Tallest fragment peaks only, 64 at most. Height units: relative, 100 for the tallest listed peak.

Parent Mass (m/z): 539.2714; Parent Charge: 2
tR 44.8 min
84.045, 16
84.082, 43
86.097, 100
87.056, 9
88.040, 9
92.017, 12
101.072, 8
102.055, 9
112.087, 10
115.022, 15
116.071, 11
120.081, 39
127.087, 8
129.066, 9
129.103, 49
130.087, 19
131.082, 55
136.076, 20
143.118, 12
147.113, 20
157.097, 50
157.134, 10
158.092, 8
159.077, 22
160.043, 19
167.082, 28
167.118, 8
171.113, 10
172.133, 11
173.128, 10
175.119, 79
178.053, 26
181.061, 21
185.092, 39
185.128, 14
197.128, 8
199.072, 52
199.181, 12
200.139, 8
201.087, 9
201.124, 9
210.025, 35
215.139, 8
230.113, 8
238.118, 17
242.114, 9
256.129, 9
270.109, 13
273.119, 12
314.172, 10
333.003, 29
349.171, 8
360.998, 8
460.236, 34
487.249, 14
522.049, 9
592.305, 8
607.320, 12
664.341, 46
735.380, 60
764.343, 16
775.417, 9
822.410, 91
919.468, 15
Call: SAPSAGGFIDR
Estimated probability: 0.99
Modified residues: none; Precursor mass error: +2.9 ppm; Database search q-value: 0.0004; Protein match: Cyclopropane fatty-acyl-phospholipid synthase (MSMEI_6119, I7FML1); Protein's organism: Mycolicibacterium smegmatis; Precursor neutral mass: 1076.528 Da; Order not fixed by the main ion series: S1-A2, G7-D10
Annotation: 86.097 = Imm-L/I; 822.410 = y8+; 175.119 = y1+; 735.380 = y7+; 131.082 = a2+; 157.097 = internal PS-CO; 664.341 = y6+; 185.092 = internal PS; 120.081 = Imm-F; 460.236 = y9++; 167.082 = internal PS-H2O; 159.077 = b2+; 238.118 = b3-H2O+; 919.468 = y9+; 607.320 = y5+; 273.119 = y2-NH3+; 112.087 = Imm-R-NH3; 88.040 = Imm-D; 129.066 = internal AG; 256.129 = b3+; 158.092 = y1-NH3+; 101.072 = internal AG-CO

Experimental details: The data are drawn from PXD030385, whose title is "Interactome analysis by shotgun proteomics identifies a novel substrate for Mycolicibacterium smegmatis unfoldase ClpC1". Species sampled: Mycolicibacterium smegmatis MC2 155. Conditions of this sample: strain: MC2155; treatment: anti-FLAG co-immunoprecipitation. Digestion protease: trypsin. Acquisition instrument: Q Exactive.